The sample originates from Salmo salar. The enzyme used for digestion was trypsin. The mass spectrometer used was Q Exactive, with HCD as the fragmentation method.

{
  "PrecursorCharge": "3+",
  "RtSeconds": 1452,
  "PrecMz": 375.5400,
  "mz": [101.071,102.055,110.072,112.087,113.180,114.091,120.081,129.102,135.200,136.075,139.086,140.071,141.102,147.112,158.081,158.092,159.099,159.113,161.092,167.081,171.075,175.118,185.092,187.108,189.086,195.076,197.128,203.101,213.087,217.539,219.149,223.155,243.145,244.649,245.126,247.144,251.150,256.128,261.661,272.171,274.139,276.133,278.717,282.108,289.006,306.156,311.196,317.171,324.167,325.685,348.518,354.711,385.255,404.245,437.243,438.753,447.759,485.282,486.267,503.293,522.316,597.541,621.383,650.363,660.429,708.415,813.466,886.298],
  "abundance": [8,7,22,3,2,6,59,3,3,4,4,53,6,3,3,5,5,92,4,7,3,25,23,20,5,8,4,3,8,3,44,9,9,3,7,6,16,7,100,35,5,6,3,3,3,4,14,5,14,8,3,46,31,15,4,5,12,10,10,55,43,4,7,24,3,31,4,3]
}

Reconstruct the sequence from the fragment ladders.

Given a precursor m/z of 375.5400 and a charge of 3+, the neutral mass equals 1123.598 Da.

The y series is read from the C-terminus and starts from water plus a proton (19.018):
y1 175.118: +156.100 = R
y2 272.171: +97.053 = P
y3 385.255: +113.084 = L/I
y4 522.316: +137.061 = H
y5 621.383: +99.067 = V
y6 708.415: +87.032 = S
Subtracting the last y ion from MH+: 416.19 = a stretch that the mass alone does not identify

Putting the steps together: [gap 416.19]SVHLPR. This is not a full sequence. Any L could be I.

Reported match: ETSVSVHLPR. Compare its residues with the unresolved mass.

416.19: ETSV, 416.191 by calculation
Total: 1123.599 Da calculated, 1123.598 Da from the precursor.

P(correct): 0.99
Fragment ions: 102.06 (a1), 110.07 (H immonium), 112.09 (R-NH3 immonium), 158.09 (y1-NH3), 159.11 (int SV-CO), 161.09 (int TS-CO), 171.08 (int TS-H2O), 175.12 (y1), 187.11 (int SV), 189.09 (int TS), 203.10 (a2), 213.09 (b2-H2O), 223.16 (int HL-CO), 251.15 (int HL), 256.13 (int SVS-H2O), 261.66 (y4²⁺), 272.17 (y2), 274.14 (int SVS), 306.16 (int SVH-H2O), 311.20 (y5²⁺), 324.17 (int SVH), 354.71 (y6²⁺), 385.26 (y3), 404.25 (y7²⁺), 438.75 (y8-H2O²⁺), 447.76 (y8²⁺), 522.32 (y4), 621.38 (y5), 708.42 (y6)